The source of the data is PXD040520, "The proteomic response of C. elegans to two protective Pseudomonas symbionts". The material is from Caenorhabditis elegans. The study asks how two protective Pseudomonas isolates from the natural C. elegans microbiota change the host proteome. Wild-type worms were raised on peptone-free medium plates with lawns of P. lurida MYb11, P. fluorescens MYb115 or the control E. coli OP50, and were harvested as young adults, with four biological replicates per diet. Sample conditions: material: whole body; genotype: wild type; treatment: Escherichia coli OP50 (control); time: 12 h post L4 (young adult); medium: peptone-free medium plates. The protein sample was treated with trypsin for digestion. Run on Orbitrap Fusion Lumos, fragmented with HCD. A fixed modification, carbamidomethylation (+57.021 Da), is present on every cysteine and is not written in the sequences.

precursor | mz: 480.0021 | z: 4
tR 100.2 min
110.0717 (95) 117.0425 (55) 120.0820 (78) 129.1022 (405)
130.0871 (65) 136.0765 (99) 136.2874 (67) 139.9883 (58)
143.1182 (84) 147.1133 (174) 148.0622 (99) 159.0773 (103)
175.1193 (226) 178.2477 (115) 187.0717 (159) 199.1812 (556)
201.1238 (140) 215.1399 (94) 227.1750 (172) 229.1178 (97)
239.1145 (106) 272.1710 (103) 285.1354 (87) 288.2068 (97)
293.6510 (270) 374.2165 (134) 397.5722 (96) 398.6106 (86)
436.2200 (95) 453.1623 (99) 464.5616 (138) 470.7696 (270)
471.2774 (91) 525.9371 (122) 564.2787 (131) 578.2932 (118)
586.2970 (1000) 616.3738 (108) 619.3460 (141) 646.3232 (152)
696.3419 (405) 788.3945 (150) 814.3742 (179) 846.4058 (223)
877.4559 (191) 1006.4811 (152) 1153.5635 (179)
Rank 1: LIDALTHFEYKPDQAR, probability 99%
PTMs: none
Backbone bonds with an ion: 8 of 15
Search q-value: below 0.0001
Source protein: U3 small nucleolar ribonucleoprotein protein MPP10 (CELE_Y75B8A.7, Q9XW58)
Protein positions: 487-502
Protein's organism: Caenorhabditis elegans
Precursor neutral mass: 1915.979 Da
Annotated peaks: 110.0717 imm. H | 120.0820 imm. F | 136.0765 imm. Y | 159.0773 internal DA-CO | 175.1193 y1 | 187.0717 internal DA | 199.1812 a2 | 201.1238 internal ID-CO | 215.1399 internal LT | 227.1750 b2 | 229.1178 internal ID | 239.1145 internal TH | 285.1354 y5-NH3(2+) | 293.6510 y5(2+) | 374.2165 y3 | 464.5616 y11(3+) | 525.9371 y13(3+) | 564.2787 y14(3+) | 586.2970 y5 | 696.3419 y11(2+) | 788.3945 y13(2+) | 877.4559 y7 | 1153.5635 y9